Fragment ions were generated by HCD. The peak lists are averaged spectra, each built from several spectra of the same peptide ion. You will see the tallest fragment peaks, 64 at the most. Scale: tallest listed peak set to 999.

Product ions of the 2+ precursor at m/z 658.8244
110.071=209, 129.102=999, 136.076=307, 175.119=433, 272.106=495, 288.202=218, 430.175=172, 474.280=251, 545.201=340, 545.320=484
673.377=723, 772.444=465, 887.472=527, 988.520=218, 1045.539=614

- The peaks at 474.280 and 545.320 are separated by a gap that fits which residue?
  The peaks are 71.040 apart, matching alanine (A) with residue mass 71.037.

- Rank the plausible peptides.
  1) C(pyrocam)KGTDVQAWIR - high

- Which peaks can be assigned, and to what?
  175.119 [y1] | 272.106 [b2] | 288.202 [y2] | 430.175 [b4] | 474.280 [y3] | 545.201 [b5] | 545.320 [y4] | 673.377 [y5] | 772.444 [y6] | 887.472 [y7] | 988.520 [y8] | 1045.539 [y9]

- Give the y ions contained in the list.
  y1, y2, y3, y4, y5, y6, y7, y8 and y9.

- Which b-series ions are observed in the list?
  b2, b4 and b5.